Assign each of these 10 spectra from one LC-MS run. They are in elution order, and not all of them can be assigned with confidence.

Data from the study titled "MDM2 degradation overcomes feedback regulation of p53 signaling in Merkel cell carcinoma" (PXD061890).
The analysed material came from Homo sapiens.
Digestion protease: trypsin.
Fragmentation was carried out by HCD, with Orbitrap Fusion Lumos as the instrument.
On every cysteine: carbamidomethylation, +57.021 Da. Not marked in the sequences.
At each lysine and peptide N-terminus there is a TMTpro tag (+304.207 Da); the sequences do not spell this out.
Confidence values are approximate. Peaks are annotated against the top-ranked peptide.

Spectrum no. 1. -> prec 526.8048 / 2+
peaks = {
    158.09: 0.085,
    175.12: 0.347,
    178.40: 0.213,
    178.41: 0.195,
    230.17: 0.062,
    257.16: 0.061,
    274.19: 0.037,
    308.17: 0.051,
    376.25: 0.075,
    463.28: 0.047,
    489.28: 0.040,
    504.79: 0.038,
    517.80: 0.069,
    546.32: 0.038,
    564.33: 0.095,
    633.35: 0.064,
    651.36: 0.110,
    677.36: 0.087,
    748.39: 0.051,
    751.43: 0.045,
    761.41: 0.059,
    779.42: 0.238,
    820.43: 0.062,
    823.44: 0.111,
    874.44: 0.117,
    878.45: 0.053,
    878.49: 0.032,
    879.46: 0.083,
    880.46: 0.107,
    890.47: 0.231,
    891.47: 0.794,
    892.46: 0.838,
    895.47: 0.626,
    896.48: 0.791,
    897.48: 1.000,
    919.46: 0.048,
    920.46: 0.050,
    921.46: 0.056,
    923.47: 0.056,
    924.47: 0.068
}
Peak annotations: [(175.12, "y1"), (677.36, "y7"), (376.25, "b1"), (463.28, "b2"), (878.49, "b7"), (158.09, "y1-NH3"), (517.80, "p-H2O++")]
Candidates, best first: {"ASGSGLTR": "outside chance"}

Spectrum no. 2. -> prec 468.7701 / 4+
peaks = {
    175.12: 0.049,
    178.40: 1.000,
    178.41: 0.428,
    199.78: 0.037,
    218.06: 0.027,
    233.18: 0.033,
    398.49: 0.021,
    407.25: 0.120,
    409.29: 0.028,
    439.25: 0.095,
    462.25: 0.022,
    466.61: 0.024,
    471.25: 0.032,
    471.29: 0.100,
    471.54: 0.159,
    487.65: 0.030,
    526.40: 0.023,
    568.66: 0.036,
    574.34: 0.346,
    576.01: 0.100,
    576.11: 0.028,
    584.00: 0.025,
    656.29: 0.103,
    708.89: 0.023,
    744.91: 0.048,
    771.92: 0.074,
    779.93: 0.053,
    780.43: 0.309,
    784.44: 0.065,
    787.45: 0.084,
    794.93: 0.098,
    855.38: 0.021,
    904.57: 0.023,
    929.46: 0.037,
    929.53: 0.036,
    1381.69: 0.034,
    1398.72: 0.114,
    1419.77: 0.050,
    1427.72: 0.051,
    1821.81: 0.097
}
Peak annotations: no ion series assigned
Candidates, best first: no reliable match

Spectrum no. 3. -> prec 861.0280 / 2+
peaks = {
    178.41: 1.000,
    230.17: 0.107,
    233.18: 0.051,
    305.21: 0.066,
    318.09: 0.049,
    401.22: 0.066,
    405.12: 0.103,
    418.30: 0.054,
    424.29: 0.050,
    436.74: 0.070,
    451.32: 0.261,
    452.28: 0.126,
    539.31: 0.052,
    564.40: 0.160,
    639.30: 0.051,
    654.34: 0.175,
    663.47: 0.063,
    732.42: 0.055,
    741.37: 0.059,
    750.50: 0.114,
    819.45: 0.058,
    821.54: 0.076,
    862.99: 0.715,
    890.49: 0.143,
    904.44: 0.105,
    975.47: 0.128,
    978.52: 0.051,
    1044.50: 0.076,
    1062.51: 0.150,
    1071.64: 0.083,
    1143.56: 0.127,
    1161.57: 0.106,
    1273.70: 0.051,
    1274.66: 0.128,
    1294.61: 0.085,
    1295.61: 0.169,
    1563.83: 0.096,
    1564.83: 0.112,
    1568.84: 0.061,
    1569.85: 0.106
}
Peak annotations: no ion series assigned
Candidates, best first: unidentified

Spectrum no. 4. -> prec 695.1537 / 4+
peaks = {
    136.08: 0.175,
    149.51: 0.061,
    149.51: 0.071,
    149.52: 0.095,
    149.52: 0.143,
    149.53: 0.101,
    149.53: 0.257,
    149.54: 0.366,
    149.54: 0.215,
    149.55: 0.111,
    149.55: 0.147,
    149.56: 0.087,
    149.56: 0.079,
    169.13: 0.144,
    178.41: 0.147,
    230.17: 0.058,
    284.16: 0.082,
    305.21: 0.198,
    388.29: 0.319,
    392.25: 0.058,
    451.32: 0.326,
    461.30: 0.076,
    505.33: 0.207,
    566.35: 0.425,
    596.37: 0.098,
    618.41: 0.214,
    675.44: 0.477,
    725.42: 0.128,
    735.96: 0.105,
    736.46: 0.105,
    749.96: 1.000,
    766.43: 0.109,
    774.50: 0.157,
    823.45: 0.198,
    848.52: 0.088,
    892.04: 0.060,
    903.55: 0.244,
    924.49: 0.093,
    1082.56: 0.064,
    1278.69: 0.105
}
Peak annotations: no ion series assigned
Candidates, best first: none found

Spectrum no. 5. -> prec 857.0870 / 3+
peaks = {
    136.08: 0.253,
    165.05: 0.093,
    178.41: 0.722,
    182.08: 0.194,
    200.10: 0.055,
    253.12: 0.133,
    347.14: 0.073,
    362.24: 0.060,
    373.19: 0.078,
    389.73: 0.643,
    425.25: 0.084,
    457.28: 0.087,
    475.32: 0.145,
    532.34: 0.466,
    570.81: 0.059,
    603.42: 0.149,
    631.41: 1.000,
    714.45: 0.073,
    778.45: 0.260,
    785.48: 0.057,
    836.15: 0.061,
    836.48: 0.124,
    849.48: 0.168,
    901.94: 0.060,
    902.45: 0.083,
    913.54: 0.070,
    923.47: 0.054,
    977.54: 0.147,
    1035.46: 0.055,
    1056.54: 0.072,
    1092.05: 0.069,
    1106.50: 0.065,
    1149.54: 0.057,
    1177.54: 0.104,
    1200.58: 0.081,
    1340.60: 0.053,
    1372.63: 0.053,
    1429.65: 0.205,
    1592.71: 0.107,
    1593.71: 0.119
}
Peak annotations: no ion series assigned
Candidates, best first: unidentified

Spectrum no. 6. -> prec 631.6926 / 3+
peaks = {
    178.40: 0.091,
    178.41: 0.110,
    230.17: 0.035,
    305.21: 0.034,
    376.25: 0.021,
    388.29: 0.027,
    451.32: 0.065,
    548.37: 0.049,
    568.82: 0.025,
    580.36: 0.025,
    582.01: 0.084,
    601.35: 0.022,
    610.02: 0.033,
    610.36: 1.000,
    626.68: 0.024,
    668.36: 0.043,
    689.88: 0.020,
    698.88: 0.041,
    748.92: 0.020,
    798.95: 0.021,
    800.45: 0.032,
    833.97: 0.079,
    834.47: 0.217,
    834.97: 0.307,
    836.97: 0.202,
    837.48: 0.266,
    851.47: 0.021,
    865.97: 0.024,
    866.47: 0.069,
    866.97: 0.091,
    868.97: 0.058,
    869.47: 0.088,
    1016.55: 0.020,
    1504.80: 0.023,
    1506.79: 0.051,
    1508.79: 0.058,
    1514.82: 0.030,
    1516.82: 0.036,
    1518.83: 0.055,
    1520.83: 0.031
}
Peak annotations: no ion series assigned
Candidates, best first: not identified

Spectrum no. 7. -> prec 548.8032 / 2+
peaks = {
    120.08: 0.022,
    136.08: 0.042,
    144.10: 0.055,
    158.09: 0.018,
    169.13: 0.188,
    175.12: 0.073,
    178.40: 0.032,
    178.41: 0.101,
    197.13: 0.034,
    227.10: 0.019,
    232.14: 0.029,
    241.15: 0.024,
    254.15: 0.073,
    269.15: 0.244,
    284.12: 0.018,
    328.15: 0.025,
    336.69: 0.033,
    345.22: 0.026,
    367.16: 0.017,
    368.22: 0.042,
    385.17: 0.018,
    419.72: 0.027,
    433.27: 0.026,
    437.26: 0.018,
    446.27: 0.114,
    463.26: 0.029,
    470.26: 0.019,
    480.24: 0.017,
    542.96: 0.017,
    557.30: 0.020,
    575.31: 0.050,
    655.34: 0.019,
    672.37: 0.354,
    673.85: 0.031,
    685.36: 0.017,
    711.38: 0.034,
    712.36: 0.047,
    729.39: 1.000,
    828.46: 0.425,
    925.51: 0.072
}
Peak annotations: no ion series assigned
Candidates, best first: no peptide assigned

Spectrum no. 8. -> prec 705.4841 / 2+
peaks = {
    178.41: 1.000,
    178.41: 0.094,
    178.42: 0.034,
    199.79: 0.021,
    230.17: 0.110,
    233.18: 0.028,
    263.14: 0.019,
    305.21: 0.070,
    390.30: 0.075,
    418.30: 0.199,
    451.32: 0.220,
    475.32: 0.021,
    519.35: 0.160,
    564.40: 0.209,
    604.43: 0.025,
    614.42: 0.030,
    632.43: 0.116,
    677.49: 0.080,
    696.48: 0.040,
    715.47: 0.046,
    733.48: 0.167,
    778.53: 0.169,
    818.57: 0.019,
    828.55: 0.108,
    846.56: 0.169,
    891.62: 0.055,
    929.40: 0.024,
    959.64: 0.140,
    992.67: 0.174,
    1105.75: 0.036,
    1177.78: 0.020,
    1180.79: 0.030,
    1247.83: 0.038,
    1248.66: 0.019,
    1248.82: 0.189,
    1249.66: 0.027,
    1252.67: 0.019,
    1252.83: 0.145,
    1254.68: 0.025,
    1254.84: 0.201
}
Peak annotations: [(451.32, "y1"), (564.40, "y2"), (677.49, "y3"), (778.53, "y4"), (891.62, "y5"), (992.67, "y6"), (418.30, "b1"), (519.35, "b2"), (632.43, "b3"), (733.48, "b4"), (846.56, "b5"), (959.64, "b6"), (614.42, "b3-H2O"), (715.47, "b4-H2O"), (828.55, "b5-H2O"), (390.30, "a1"), (604.43, "a3"), (818.57, "a5"), (696.48, "p-H2O++"), (305.21, "whole tag")]
Candidates, best first: {"LTITIIK": "probable"}
Chemical formula: C54[13C]14H122N10[15N]4O16
Protein: Synaptotagmin-9 (SYT9, Q86SS6)

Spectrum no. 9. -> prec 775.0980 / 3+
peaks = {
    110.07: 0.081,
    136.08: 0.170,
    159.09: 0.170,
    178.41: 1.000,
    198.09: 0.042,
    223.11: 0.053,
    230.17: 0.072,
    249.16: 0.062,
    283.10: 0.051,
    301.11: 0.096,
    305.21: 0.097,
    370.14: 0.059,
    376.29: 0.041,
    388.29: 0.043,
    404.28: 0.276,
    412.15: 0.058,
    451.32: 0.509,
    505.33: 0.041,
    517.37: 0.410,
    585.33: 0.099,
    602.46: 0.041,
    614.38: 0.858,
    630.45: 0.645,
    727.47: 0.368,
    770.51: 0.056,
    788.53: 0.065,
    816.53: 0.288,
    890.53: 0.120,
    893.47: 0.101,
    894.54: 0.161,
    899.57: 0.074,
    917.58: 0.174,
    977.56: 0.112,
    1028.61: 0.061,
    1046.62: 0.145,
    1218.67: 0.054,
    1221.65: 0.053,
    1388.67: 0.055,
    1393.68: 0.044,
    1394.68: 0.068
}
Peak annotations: no ion series assigned
Candidates, best first: not identified

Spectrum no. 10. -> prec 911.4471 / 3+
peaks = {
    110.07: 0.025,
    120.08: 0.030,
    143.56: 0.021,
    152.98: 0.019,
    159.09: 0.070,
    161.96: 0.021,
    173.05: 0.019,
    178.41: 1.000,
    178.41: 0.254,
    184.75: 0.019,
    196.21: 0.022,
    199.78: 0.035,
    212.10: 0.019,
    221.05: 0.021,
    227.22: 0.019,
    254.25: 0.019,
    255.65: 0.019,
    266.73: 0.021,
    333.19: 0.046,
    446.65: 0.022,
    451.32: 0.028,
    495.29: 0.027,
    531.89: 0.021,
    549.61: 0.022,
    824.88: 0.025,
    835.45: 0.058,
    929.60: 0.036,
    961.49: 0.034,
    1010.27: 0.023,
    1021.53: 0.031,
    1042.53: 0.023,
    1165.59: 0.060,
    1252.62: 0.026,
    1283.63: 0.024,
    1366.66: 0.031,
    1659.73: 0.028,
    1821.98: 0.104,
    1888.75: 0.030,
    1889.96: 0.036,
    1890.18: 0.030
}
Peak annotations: no ion series assigned
Candidates, best first: no confident match